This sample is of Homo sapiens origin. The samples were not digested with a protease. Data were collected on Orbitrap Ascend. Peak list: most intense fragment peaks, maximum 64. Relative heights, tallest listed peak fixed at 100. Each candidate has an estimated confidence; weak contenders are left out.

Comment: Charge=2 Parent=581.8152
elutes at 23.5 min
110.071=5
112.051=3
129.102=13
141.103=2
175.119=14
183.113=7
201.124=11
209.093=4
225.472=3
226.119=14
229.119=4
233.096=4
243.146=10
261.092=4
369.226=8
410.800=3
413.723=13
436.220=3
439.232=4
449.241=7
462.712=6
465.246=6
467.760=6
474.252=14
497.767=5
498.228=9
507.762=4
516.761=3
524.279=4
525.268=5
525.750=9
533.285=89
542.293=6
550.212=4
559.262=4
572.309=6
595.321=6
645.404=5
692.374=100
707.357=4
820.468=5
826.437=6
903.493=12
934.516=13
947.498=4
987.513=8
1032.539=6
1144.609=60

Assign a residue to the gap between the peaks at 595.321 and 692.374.
Observed difference: 97.053. Matching residue: proline (P). Residue mass: 97.053.

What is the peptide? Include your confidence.
EVNKPGVYTR 99%

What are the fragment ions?
* 692.374 = y6
* 175.119 = y1
* 934.516 = y8
* 201.124 = a2
* 467.760 = y8(2+)
* 595.321 = y5
* 820.468 = y7
* 229.119 = b2
* 439.232 = y3